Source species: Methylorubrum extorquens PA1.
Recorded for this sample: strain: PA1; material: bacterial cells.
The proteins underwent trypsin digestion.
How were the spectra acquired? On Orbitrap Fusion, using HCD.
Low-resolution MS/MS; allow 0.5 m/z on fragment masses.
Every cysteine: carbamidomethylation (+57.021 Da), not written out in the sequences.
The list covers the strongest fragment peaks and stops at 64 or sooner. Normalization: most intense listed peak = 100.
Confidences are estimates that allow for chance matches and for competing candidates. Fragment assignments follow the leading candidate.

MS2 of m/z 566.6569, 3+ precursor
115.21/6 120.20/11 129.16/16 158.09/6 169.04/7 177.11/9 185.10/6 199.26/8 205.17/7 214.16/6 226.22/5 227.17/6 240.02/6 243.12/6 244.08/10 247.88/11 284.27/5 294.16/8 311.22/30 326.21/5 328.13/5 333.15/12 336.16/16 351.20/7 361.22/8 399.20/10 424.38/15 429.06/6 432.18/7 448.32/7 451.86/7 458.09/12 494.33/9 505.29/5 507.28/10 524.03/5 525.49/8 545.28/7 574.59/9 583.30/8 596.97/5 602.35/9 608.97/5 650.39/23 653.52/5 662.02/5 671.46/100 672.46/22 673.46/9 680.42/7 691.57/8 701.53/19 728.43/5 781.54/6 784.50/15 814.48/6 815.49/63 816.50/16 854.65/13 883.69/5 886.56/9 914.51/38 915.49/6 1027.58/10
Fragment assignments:
| m/z | ion |
|---|---|
| 361.22 | y(3) |
| 432.18 | y(4) |
| 671.46 | y(7) |
| 336.16 | y(7)++ |
| 784.50 | y(8) |
| 883.69 | y(9) |
| 602.35 | b(6) |
| 701.53 | b(7) |
| 351.20 | b(7)++ |
| 815.49 | b(8) |
| 914.51 | b(9) |
| 458.09 | b(9)++ |
| 1027.58 | b(10) |
| 129.16 | y(1)-H2O |
| 653.52 | y(7)-H2O |
| 326.21 | b(3)-NH3 |
| 399.20 | b(8)-H2O++ |
| 505.29 | b(10)-H2O++ |
| 672.46 | y(7) isotope |
| 816.50 | b(8) isotope |
| 915.49 | b(9) isotope |
Proposed peptides:
1. ARDTASVNVLPAAAITK, 0.99
Modifications: none
Elemental formula: C73H128N22O24
Theoretical neutral mass: 1696.9472 Da
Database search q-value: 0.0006
Observed mass: 1696.949 Da